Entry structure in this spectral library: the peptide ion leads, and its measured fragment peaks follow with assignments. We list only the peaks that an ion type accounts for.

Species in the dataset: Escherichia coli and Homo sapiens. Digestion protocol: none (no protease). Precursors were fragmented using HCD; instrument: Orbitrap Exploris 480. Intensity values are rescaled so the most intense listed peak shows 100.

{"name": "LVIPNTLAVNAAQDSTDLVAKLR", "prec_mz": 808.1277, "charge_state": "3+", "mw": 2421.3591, "masses": [175.120,185.165,212.103,213.160,313.151,426.235,487.337,497.272,586.407,596.341,699.494,699.717,751.404,800.936,836.455,892.996,915.570,943.522,1000.543,1002.599,1049.075,1105.617,1117.623,1245.682,1316.718,1387.761,1501.800], "heights": [10,69,23,100,24,13,15,18,9,15,12,19,14,14,26,12,10,19,11,17,65,10,21,17,18,10,19], "ion": ["y1","a2","internal-PN","b2","internal-PNT","internal-IPNT","y4","internal-PNTLA","y5","internal-PNTLAV","y6","y20(3+)","y14(2+)","y15(2+)","y16(2+)","y17(2+)","y8","y18(2+)","y19(2+)","y9","y20(2+)","y21(2+)","y10","y11","y12","y13","y14"]}
Est. probability: 99%

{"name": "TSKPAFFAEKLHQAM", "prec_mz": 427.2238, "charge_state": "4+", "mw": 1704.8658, "masses": [110.071,120.081,141.102,150.059,161.092,169.097,191.118,216.134,219.113,221.096,316.166,464.241,485.270,537.774,632.343,679.372,695.353,727.395,856.439,927.474], "heights": [25,100,11,27,9,20,11,13,8,8,12,13,8,11,9,7,20,10,9,11], "ion": ["immonium H","immonium F","internal-PA-28","y1","a2","internal-PA","internal-AF-28","internal-SK","internal-AF","y2","internal-PAF","y8(2+)","b5","y9(2+)","b6","b12(2+)","y12(2+)","y6","y7","y8"]}
Est. probability: 99%